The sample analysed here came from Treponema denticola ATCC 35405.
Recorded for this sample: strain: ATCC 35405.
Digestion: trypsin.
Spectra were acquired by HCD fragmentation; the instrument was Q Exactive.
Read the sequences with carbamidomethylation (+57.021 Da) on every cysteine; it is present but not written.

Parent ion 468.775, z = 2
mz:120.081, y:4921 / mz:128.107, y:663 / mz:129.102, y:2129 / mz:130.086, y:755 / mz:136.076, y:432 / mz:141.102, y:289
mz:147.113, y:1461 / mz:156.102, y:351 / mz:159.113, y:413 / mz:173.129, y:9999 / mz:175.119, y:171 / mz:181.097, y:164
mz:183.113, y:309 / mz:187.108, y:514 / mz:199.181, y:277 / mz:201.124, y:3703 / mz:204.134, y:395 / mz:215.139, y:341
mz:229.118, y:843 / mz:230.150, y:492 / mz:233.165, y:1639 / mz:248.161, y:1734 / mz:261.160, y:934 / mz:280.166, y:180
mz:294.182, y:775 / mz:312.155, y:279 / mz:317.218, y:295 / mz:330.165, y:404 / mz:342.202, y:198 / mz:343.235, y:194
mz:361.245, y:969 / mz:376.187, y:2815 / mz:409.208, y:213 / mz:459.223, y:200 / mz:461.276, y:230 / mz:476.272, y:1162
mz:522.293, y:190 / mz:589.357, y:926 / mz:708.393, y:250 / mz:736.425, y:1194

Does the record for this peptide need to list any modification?
Nope.

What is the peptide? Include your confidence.
SLFLDLTK
Est. probability: 99%

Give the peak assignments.
imm. F (120.081), y(1)-H2O+ (129.102), y(1)-NH3+ (130.086), y(1)+ (147.113), a(2)+ (173.129), b(2)-H2O+ (183.113), b(2)+ (201.124), LT internal (215.139), LD internal (229.118), y(2)-H2O+ (230.150), LF-CO internal (233.165), y(2)+ (248.161), LF internal (261.160), DLT-H2O internal (312.155), DLT internal (330.165), LDL internal (342.202), y(3)-H2O+ (343.235), y(3)+ (361.245), FLD internal (376.187), b(4)+ (461.276), y(4)+ (476.272), y(5)+ (589.357), y(6)+ (736.425)

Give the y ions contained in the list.
y1, y2, y3, y4, y5 and y6.

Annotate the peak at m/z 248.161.
Ion y(2)+ is the peak at m/z 248.161: the last 2 residues (TK), charge 1+.

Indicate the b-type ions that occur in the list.
b2 and b4.